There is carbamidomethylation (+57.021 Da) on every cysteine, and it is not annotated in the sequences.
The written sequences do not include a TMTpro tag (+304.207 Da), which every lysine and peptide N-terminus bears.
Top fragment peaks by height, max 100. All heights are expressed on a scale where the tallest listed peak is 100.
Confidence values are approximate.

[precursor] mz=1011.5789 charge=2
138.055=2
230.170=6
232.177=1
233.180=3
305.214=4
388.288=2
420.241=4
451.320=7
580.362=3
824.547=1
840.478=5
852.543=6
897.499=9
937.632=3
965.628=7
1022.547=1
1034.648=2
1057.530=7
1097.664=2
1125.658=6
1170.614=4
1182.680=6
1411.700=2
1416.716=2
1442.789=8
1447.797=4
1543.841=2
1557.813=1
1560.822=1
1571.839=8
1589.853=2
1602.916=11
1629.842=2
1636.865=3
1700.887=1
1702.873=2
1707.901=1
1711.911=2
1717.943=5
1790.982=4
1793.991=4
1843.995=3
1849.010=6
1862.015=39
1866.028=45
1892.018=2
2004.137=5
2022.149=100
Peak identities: 451.320 (y1 +K), 580.362 (y2 +E), 840.478 (y4 +PY), 897.499 (y5 +G), 1057.530 (y6 +C), 1170.614 (y7 +L), 1602.916 (y8 +K), 420.241 (b1 +D), 852.543 (b2 +K), 965.628 (b3 +L), 1125.658 (b4 +C), 1182.680 (b5 +G), 1442.789 (b7 +PY), 1571.839 (b8 +E), 824.547 (a2), 937.632 (a3), 1097.664 (a4), 1543.841 (a8), 2022.149 (prec), 305.214 (whole tag)
Top hit: DKLCGPYEK
Confidence in the match: firm
Intensity explained: 57%
Bonds covered: 7 of 8
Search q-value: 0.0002
Organism: Rattus norvegicus
Observed mass: 2021.143 Da
Order not fixed by the main ion series: P6-Y7

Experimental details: The sample is from Rattus norvegicus. Proteolysis was carried out with trypsin. Which instrument? Q Exactive HF.